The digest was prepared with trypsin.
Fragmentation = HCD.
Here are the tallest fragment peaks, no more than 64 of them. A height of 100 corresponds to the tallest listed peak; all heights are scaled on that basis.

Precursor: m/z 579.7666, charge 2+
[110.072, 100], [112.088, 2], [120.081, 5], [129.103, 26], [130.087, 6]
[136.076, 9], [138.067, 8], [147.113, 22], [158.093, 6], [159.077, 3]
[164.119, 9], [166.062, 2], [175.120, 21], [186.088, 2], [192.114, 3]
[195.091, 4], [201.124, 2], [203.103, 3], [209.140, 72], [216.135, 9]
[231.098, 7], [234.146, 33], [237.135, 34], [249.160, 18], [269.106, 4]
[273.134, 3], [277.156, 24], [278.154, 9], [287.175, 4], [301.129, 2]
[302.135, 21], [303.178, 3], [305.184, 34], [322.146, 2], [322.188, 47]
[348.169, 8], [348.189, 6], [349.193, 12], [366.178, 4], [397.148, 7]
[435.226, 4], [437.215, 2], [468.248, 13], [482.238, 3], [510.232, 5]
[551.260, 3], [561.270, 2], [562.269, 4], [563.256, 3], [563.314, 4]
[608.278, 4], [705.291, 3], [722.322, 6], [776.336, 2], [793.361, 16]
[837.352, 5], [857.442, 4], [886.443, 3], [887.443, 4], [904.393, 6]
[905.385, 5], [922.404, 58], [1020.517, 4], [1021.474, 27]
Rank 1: HVEANGNDFR [0.99]
Formula: C48H71N17O17
Precursor mass error: -2.4 ppm
Share of listed intensity explained: 56%
Bond coverage: 9 of 9
Precursor neutral mass: 1157.519 Da
Residues whose order the peaks leave open: none
Labelled peaks: 110.072 Imm-H, 112.088 Imm-R-NH3, 120.081 Imm-F, 158.093 y1-NH3+, 175.120 y1+, 186.088 internal-AN, 209.140 a2+, 237.135 b2+, 322.188 y2+, 348.169 b3-H2O+, 366.178 b3+, 437.215 b4+, 551.260 b5+, 608.278 b6+, 705.291 b7-NH3+, 722.322 b7+, 776.336 y7-NH3+, 793.361 y7+, 837.352 b8+, 904.393 y8-H2O+, 905.385 y8-NH3+, 922.404 y8+, 1021.474 y9+